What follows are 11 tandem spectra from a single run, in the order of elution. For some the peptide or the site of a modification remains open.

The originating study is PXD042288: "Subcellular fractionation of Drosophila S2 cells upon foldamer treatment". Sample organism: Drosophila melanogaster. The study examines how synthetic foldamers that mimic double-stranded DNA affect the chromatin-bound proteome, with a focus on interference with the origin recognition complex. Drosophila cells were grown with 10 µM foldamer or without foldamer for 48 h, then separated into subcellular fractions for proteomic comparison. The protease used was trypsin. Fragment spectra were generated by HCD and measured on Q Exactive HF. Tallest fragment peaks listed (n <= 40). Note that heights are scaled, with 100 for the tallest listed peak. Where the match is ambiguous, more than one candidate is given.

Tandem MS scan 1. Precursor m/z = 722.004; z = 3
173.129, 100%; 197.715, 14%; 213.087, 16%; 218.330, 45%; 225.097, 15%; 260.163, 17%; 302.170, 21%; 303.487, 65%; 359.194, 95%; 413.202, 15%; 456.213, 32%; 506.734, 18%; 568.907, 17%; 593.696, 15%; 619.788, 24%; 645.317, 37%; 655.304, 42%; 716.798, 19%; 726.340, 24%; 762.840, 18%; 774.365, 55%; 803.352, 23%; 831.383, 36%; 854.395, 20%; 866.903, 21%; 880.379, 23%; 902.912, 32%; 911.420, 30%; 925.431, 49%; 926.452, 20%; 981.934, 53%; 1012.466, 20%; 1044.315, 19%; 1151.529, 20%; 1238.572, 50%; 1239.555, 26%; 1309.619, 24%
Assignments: y3 at 359.19 | y6 at 645.32 | y7 at 774.37 | y8 at 911.42 | y8^2 at 456.21 | y9 at 1012.47 | y9^2 at 506.73 | y11 at 1238.57 | y11^2 at 619.79 | y12 at 1309.62 | y12^2 at 655.30 | y14^2 at 762.84 | y15^2 at 831.38 | y16^2 at 866.90 | y18^2 at 981.93 | b3 at 302.17 | b7 at 726.34 | b8 at 854.40 | b9 at 925.43 | b11 at 1151.53 | b15^2 at 803.35 | b17^2 at 902.91 | b4-18 at 413.20 | a2 at 173.13 | internal-PD at 213.09 | internal-HS at 225.10
Sequences that fit:
- SITEAHSQAPETHESAQPDK picked at isotope +1	high, 99%
Molecular formula: C89H139N27O36 | Calculated mass: 2161.9876 Da | Bonds covered: 14 of 19

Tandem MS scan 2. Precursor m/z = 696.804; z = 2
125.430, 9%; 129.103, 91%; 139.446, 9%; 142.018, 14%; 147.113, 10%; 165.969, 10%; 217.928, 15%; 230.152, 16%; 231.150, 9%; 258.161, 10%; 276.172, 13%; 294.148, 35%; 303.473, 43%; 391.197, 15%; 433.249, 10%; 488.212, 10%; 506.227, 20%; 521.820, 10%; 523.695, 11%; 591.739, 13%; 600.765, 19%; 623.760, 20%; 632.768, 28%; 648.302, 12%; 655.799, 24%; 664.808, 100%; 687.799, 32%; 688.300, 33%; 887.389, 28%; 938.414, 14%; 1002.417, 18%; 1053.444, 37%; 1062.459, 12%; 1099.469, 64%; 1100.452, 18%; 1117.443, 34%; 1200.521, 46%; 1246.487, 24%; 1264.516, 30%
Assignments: y1 at 147.11 | y2 at 294.15 | y8 at 887.39 | y9 at 1002.42 | y10 at 1117.44 | y11 at 1264.52 | y11^2 at 632.77 | b2 at 276.17 | b3 at 391.20 | b4 at 506.23 | b6 at 648.30 | b10 at 1099.47 | b11 at 1246.49 | b11^2 at 623.76 | y1-18 at 129.10 | y2-64 at 230.15 | y10-64 at 1053.44 | y11-64 at 1200.52 | y11-64^2 at 600.77 | b2-18 at 258.16 | b4-18 at 488.21 | precursor-64^2 at 664.81 | precursor-18^2 at 687.80 | precursor-17^2 at 688.30
Sequences that fit:
- KFDDAAVQSDM(+15.99)K, carrying a sodium ion in place of a proton (+21.982 Da) at an undetermined site	fairly high, 90%

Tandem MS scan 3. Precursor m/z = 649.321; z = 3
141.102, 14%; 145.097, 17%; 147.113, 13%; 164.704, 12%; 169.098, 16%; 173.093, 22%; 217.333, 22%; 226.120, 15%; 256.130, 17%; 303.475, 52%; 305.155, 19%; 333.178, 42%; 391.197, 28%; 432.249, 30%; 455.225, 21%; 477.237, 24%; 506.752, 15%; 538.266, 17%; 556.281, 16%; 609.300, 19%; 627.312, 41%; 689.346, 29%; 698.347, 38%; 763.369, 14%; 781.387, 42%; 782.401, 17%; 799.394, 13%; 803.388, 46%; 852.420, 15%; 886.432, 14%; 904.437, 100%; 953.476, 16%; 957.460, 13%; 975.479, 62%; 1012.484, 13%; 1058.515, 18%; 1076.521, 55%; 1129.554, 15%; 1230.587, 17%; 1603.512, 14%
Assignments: y1 at 147.11 | y3 at 333.18 | y4 at 432.25 | y6 at 689.35 | y7 at 803.39 | y8 at 904.44 | y9 at 975.48 | y10 at 1076.52 | b2 at 169.10 | b5 at 455.23 | b7 at 627.31 | b8 at 698.35 | b9 at 799.39 | y8-18 at 886.43 | y9-18 at 957.46 | y10-18 at 1058.52 | y11-18 at 1129.55 | y12-18 at 1230.59 | b6-18 at 538.27 | b7-18 at 609.30 | b9-18 at 781.39 | b10-18 at 852.42 | b11-18 at 953.48 | a2 at 141.10 | internal-AT-28 at 145.10 | internal-AT at 173.09
Sequences that fit:
- PATNATAATATATNEQVGEK	high, 99%
Molecular formula: C79H132N24O33 | Calculated mass: 1944.9389 Da | Bonds covered: 13 of 19

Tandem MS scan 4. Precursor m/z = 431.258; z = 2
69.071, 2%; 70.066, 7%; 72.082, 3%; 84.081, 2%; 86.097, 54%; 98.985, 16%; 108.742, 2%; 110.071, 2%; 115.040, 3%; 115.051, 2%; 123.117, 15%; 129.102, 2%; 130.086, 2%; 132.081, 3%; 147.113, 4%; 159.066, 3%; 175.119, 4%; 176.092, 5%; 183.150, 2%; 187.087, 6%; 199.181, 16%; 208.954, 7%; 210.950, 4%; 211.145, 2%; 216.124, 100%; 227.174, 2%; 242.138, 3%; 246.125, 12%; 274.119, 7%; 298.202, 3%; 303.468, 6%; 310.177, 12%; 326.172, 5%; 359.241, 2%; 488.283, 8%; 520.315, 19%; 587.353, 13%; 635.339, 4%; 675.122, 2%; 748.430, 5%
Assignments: y1 at 147.11 | y2 at 310.18 | y4 at 520.32 | y5 at 635.34 | y6 at 748.43 | b2 at 227.17 | y1-18 at 129.10 | y1-17 at 130.09 | a2 at 199.18 | internal-LDP at 326.17 | P immonium at 70.07 | K-17 immonium at 84.08 | L/I immonium at 86.10
Sequences that fit:
- ILDPIYK	high, 98%
Molecular formula: C42H68N8O11 | Calculated mass: 860.5008 Da | Bonds covered: 5 of 6 | Specificity: one end was not made by the enzyme

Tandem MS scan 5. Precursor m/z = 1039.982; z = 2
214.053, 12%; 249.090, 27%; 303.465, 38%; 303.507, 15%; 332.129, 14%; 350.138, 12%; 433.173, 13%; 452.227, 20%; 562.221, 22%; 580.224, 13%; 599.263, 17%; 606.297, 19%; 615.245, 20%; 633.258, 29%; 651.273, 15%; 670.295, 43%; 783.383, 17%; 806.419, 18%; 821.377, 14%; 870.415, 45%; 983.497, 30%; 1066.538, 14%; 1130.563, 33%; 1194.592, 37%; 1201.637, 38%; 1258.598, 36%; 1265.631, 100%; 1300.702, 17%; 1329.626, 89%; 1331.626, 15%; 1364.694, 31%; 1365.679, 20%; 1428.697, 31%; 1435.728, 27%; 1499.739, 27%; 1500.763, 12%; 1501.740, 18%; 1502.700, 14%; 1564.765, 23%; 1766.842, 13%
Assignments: y3 at 452.23 | y4 at 615.25 | y10 at 1258.60 | y11 at 1329.63 | y12 at 1428.70 | y13 at 1499.74 | b2 at 249.09 | b3 at 350.14 | b5 at 580.22 | b6 at 651.27 | b8 at 821.38 | b3-18 at 332.13 | b4-18 at 433.17 | b5-18 at 562.22 | b6-18 at 633.26
Sequences that fit:
- TM(+15.99)TTEAVAQMLSIAM(+31.99)YNR	very low, 25%
- TM(+15.99)TTEAVAQM(+31.99)LSIAMYNR	very low, 15%

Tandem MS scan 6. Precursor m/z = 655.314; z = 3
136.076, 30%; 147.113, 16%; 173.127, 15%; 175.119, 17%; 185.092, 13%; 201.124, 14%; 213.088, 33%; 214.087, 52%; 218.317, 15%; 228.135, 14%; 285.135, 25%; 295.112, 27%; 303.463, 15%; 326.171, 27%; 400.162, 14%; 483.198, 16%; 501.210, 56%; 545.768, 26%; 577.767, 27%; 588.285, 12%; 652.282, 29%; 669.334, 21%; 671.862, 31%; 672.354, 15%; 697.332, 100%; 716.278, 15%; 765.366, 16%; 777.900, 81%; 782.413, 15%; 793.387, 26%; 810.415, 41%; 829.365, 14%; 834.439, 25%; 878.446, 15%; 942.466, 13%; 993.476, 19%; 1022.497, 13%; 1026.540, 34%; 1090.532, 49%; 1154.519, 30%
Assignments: y1 at 147.11 | y5 at 716.28 | y6 at 829.37 | y9 at 1154.52 | y9^2 at 577.77 | b2 at 285.14 | b3 at 400.16 | b4 at 501.21 | b6 at 697.33 | b7 at 810.42 | b9 at 1022.50 | y5-64 at 652.28 | y6-64 at 765.37 | y7-64 at 878.45 | y8-64 at 993.48 | y9-64 at 1090.53 | y9-64^2 at 545.77 | b4-18 at 483.20 | a6 at 669.33 | internal-IPD at 326.17
Sequences that fit:
- HFDTPVIPDLIM(+15.99)QM(+31.99)MK	very low, 35%
- HFDTPVIPDLIMQM(+31.99)M(+15.99)K	very low, 30%
- HFDTPVIPDLIM(+15.99)QMM(+31.99)K	very low, 25%

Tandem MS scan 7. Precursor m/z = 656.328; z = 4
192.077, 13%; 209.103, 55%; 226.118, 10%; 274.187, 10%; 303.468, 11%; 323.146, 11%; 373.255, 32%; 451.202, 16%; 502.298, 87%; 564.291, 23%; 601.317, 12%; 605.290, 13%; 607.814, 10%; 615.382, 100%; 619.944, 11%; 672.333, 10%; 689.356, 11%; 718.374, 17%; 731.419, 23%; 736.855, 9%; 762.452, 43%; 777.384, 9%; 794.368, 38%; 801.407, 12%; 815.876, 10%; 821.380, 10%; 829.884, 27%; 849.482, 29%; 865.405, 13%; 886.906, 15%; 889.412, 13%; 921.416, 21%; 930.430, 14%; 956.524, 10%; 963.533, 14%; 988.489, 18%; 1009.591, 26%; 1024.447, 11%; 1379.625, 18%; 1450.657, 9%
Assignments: y2 at 274.19 | y3 at 373.26 | y4 at 502.30 | y5 at 615.38 | y6 at 762.45 | y7 at 849.48 | y8 at 963.53 | b2 at 209.10 | b3 at 323.15 | b5 at 451.20 | b6 at 564.29 | b11^2 at 607.81 | b12^2 at 672.33 | b13^2 at 736.86 | b14^2 at 794.37 | b15^2 at 829.88 | b16^2 at 886.91 | b17^2 at 930.43 | b15-17^2 at 821.38 | b17-18^2 at 921.42
Sequences that fit:
- AHNGALPRPWNEEDANSFLEVVR picked at isotope +1	high, 99%
Molecular formula: C115H173N35O36 | Calculated mass: 2620.2782 Da | Bonds covered: 15 of 22

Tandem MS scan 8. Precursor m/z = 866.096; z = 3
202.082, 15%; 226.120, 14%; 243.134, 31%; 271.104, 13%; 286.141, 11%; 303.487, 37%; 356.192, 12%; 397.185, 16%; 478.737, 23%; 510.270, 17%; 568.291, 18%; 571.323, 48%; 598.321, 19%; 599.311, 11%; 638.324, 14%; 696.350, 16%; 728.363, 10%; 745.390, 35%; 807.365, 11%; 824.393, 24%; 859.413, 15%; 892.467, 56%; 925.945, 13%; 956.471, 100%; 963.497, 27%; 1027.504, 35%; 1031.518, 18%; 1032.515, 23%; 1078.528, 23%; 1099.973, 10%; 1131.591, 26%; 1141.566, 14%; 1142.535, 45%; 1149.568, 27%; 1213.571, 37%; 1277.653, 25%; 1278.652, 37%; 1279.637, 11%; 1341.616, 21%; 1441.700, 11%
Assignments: y4 at 568.29 | y5 at 696.35 | y6 at 859.41 | y7 at 956.47 | y7^2 at 478.74 | y9 at 1142.54 | y10 at 1213.57 | y11 at 1341.62 | y16^2 at 925.95 | b2 at 243.13 | b5 at 598.32 | b6 at 745.39 | b10 at 1141.57 | y7-64 at 892.47 | y9-64 at 1078.53 | y10-64 at 1149.57 | b6-17 at 728.36 | internal-PQ at 226.12 | internal-VQQ at 356.19 | internal-PQGN at 397.19 | internal-PQGNI at 510.27 | internal-PQGNIQ at 638.32
Sequences that fit:
- LEVQQFPQGNIQADAPYQFM(+15.99)VR picked at isotope +1	high, 99%
Molecular formula: C116H175N31O35S | Calculated mass: 2594.2588 Da | Bonds covered: 11 of 21

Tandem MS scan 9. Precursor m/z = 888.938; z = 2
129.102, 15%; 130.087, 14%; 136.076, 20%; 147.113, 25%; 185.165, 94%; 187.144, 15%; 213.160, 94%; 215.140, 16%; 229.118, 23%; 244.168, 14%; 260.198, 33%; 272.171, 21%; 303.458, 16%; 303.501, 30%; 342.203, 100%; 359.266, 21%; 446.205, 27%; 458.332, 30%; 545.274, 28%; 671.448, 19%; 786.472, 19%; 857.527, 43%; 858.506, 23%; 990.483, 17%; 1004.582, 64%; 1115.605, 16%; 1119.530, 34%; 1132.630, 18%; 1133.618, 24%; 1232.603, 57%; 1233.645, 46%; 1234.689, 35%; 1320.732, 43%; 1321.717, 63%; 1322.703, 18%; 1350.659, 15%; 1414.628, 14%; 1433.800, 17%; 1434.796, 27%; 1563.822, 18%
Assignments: y1 at 147.11 | y9 at 990.48 | y10 at 1119.53 | y11 at 1232.60 | b4 at 446.21 | b5 at 545.27 | y1-18 at 129.10 | y1-17 at 130.09
Sequences that fit:
- PSFNVIEDDVDQALSK	fairly high, 90%
Molecular formula: C77H121N19O29 | Calculated mass: 1775.8578 Da | Bonds covered: 5 of 15

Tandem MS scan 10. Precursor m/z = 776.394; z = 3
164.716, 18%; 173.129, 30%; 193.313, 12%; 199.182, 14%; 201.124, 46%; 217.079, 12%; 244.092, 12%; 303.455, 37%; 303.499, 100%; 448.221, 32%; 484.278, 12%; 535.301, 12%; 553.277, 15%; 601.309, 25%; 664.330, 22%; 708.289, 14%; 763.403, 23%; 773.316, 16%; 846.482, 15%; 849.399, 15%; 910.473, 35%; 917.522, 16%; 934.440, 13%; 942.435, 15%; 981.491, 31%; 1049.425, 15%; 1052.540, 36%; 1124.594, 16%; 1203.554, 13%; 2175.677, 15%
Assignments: y4 at 535.30 | y5 at 664.33 | y6 at 763.40 | y7 at 910.47 | y8 at 981.49 | y9 at 1052.54 | b2 at 201.12 | b11 at 1203.55 | b5-18 at 484.28 | a2 at 173.13
Sequences that fit:
- SLISTITDENEAAAFVEM(+15.99)LQK picked at isotope +1	fairly high, 90%
Molecular formula: C100H164N24O37S | Calculated mass: 2325.1410 Da | Bonds covered: 8 of 20

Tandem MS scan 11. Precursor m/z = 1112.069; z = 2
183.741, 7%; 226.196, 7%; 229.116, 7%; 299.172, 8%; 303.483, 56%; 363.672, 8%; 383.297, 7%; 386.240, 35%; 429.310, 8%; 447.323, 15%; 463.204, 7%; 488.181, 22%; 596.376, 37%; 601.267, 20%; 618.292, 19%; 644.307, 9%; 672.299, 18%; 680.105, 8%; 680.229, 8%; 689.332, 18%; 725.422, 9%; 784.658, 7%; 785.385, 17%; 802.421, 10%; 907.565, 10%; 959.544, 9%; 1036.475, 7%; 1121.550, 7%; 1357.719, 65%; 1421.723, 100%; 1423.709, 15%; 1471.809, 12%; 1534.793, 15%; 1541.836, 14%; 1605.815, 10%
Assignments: y4 at 386.24 | y6 at 596.38 | y7 at 725.42 | y13 at 1421.72 | y14 at 1534.79 | y15 at 1605.82 | b6 at 618.29 | b7 at 689.33 | b8 at 802.42 | y13-64 at 1357.72 | y15-64 at 1541.84 | b5-17 at 488.18 | b6-17 at 601.27 | b7-17 at 672.30 | b8-17 at 785.39 | internal-ANL at 299.17 | internal-PFM(+15.99)A at 463.20
Sequences that fit:
- N(+0.98)GFANLALPFM(+15.99)AFSEPLPAAK	very low, 35%
- NGFAN(+0.98)LALPFM(+15.99)AFSEPLPAAK	very low, 30%